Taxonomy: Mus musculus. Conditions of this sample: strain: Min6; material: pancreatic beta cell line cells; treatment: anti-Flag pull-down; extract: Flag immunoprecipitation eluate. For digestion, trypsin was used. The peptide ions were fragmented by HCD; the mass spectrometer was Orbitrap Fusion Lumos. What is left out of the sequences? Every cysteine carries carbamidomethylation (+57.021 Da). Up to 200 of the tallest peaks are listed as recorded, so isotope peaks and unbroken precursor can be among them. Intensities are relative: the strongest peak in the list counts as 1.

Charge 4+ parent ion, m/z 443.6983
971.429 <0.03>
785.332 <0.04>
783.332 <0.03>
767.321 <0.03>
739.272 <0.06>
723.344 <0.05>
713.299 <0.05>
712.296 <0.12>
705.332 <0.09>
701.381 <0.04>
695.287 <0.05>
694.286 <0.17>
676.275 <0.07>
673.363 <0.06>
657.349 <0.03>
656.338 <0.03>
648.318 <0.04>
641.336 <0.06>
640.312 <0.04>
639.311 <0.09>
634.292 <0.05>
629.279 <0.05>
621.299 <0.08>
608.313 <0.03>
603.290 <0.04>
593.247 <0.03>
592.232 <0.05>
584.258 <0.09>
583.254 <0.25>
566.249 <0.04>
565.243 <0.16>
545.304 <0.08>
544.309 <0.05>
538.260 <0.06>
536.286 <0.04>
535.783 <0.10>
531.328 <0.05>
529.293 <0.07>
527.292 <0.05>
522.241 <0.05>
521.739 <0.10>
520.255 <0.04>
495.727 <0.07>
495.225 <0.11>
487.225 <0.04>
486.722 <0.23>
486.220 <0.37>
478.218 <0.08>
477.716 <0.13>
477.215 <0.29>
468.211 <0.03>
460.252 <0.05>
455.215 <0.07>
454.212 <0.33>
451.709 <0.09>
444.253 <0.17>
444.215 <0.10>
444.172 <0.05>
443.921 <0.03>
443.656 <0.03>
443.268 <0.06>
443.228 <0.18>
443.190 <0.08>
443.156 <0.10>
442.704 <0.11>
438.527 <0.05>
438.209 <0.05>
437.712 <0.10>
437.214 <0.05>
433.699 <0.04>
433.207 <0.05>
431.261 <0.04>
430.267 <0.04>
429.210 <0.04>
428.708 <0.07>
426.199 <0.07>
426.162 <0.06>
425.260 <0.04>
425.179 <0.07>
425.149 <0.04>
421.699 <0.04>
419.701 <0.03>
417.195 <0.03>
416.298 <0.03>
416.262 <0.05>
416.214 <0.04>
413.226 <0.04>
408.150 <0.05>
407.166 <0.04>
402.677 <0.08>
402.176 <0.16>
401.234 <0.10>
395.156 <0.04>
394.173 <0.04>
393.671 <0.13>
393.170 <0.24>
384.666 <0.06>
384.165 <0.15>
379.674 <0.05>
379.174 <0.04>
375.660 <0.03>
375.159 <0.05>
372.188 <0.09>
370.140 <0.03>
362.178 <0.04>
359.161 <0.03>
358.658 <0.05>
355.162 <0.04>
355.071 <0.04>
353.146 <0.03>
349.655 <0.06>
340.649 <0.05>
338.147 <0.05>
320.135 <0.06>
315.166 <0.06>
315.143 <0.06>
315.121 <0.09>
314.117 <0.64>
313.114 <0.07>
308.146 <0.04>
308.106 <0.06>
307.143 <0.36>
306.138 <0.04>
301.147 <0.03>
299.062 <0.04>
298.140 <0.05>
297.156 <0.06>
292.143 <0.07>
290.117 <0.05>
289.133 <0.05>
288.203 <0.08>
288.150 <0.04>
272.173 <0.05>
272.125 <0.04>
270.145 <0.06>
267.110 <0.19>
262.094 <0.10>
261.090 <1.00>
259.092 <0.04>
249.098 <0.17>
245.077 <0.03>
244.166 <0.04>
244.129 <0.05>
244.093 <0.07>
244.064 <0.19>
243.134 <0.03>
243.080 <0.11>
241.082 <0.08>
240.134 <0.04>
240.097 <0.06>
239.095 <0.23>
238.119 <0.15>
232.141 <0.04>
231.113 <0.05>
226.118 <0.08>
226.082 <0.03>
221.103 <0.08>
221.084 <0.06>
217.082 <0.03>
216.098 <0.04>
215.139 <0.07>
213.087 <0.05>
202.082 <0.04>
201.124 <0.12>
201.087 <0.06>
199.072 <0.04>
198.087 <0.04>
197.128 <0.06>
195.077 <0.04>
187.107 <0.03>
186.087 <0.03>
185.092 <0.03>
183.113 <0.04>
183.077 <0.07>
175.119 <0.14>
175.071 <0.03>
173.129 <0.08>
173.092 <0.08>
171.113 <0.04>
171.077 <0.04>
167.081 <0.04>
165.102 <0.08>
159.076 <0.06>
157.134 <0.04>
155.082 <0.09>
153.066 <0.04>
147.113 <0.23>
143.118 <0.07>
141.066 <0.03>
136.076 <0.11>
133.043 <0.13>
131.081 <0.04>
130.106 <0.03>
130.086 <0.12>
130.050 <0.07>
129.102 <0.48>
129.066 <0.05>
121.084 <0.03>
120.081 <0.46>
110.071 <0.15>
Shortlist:
* EHAGPHSSVSAEEFCK 99%
Modifications: only the fixed ones | Formula: C74H110N22O27S | Calculated monoisotopic mass: 1770.7631 Da | Mass error: +0.5 ppm | Intensity explained: 37% | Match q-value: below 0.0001 | From protein: Probable helicase senataxin (Setx, A2AKX3) | Protein positions: 1130-1145 | Taxon: Mus musculus | Residues whose order the peaks leave open: E1-H2, P5-H6
Annotation:
147.11: y1 +K
307.14: y2 +C
454.21: y3 +F
583.25: y4 +E
712.30: y5 +E
783.33: y6 +A
267.11: b2 +EH
338.15: b3 +A
198.09: b4^2 +G
629.28: b6 +PH
315.14: b6^2
358.66: b7^2 +S
402.18: b8^2 +S
451.71: b9^2 +V
495.23: b10^2 +S
129.10: y1-H2O
130.09: y1-NH3
289.13: y2-H2O
290.12: y2-NH3
565.24: y4-H2O
694.29: y5-H2O
249.10: b2-H2O
320.14: b3-H2O
306.14: b6-H2O^2
349.66: b7-H2O^2
785.33: b8-H2O
393.17: b8-H2O^2
971.43: b10-H2O
486.22: b10-H2O^2
521.74: b11-H2O^2
226.12: internal AGP
292.14: internal GPH
379.17: internal GPHS
110.07: Imm-H
120.08: Imm-F
133.04: Imm-C(cam)
121.08: Imm-F M+1
130.11: y1-H2O M+1
308.15: y2 M+1
359.16: b7^2 M+1
393.67: b8-H2O^2 M+1
394.17: b8-H2O^2 M+2
402.68: b8^2 M+1
455.22: y3 M+1
486.72: b10-H2O^2 M+1
487.23: b10-H2O^2 M+2
495.73: b10^2 M+1
522.24: b11-H2O^2 M+1
566.25: y4-H2O M+1
584.26: y4 M+1
695.29: y5-H2O M+1
713.30: y5 M+1